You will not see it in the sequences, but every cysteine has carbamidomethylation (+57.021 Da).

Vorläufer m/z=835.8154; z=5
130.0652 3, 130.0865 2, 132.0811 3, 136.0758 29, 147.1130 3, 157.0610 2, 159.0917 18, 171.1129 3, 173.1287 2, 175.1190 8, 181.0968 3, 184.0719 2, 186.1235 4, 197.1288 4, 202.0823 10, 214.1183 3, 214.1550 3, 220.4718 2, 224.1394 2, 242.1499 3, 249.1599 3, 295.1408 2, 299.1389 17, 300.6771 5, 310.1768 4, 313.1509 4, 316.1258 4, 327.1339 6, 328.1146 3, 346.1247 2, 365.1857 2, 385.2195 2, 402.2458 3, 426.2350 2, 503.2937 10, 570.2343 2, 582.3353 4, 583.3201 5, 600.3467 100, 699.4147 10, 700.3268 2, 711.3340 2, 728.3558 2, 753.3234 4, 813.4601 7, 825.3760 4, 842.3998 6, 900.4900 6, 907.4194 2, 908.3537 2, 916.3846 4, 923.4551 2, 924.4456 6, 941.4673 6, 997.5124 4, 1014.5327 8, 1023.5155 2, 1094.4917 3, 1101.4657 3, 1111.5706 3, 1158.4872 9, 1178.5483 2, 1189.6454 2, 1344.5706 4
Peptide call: QLKDNENVVGEYSSELEKHQLYIDETVNSNVPTNIR
Probability: 90%
Mods: none
Formula: C179H284N50O65
Mass error: -1.2 ppm
Matched intensity: 71%
Bonds covered: 12 of 35
Protein: Fibrinogen beta chain (FGB, F6PH38)
Residues: 165-200
Protein's organism: Equus caballus
Fragment ions: 175.1190 [y1], 402.2458 [y3], 503.2937 [y4], 600.3467 [y5], 300.6771 [y5²⁺], 699.4147 [y6], 813.4601 [y7], 900.4900 [y8], 1014.5327 [y9], 242.1499 [b2], 728.3558 [b6], 842.3998 [b7], 941.4673 [b8], 385.2195 [y3-NH3], 582.3353 [y5-H2O], 583.3201 [y5-NH3], 997.5124 [y9-NH3], 224.1394 [b2-H2O], 711.3340 [b6-NH3], 825.3760 [b7-NH3], 923.4551 [b8-H2O], 924.4456 [b8-NH3], 1023.5155 [b9-NH3], 214.1550 [a2], 184.0719 [internal NS-H2O], 186.1235 [internal NV-CO], 197.1288 [internal VP], 202.0823 [internal NS], 214.1183 [internal NV], 295.1408 [internal PTN-H2O], 313.1509 [internal PTN], 316.1258 [internal NSN], 328.1146 [internal DET-H2O], 346.1247 [internal DET], 426.2350 [internal PTNI], 136.0758 [imm(Y)]
Probably co-isolated: YYWGGQYSWDM(+15.99)AK (2+, m/z 835.85): 147.1130 [y1], 327.1339 [b2], 365.1857 [y3], 570.2343 [b4], 753.3234 [y6], 916.3846 [y7], 1101.4657 [y9], 1158.4872 [y10], 1344.5706 [y11]

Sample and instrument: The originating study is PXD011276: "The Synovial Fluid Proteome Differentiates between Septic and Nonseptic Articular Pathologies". Biological source: Equus caballus. Sample details: material: synovial fluid; health: osteoarthritis; extract: ProteoMiner low-abundance protein enrichment, on-bead tryptic digest. The digest was prepared with trypsin. Source instrument: Q Exactive.